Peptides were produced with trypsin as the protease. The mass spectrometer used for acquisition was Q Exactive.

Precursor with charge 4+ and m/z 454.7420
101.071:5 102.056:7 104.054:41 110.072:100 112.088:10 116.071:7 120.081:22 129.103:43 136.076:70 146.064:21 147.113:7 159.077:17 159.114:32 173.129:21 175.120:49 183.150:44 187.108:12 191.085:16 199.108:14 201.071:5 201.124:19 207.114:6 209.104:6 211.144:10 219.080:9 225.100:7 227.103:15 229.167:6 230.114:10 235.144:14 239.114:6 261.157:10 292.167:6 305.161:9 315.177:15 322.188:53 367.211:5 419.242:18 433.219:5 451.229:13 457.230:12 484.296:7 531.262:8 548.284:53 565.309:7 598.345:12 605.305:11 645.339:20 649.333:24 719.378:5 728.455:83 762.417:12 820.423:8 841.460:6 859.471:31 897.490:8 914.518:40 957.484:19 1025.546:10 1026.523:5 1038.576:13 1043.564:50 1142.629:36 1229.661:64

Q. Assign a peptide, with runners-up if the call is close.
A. TGAYKDIAHPITPEFR (0.99)

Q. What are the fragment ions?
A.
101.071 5 n/a
102.056 7 immonium E
104.054 41 n/a
110.072 100 immonium H
112.088 10 immonium R-NH3
116.071 7 n/a
120.081 22 immonium F
129.103 43 n/a
136.076 70 immonium Y
146.064 21 n/a
147.113 7 n/a
159.077 17 b2
159.114 32 n/a
173.129 21 n/a
175.120 49 y1
183.150 44 n/a
187.108 12 n/a
191.085 16 n/a
199.108 14 n/a
201.071 5 n/a
201.124 19 n/a
207.114 6 n/a
209.104 6 n/a
211.144 10 n/a
219.080 9 n/a
225.100 7 n/a
227.103 15 n/a
229.167 6 n/a
230.114 10 b3
235.144 14 n/a
239.114 6 n/a
261.157 10 n/a
292.167 6 n/a
305.161 9 y2-NH3
315.177 15 n/a
322.188 53 y2
367.211 5 n/a
419.242 18 int(IAHP)
433.219 5 y3-H2O
451.229 13 y3
457.230 12 n/a
484.296 7 n/a
531.262 8 y4-NH3
548.284 53 y4
565.309 7 n/a
598.345 12 n/a
605.305 11 n/a
645.339 20 n/a
649.333 24 y5
719.378 5 n/a
728.455 83 n/a
762.417 12 y6
820.423 8 b8
841.460 6 y7-H2O
859.471 31 y7
897.490 8 n/a
914.518 40 n/a
957.484 19 b9
1025.546 10 n/a
1026.523 5 n/a
1038.576 13 n/a
1043.564 50 n/a
1142.629 36 n/a
1229.661 64 n/a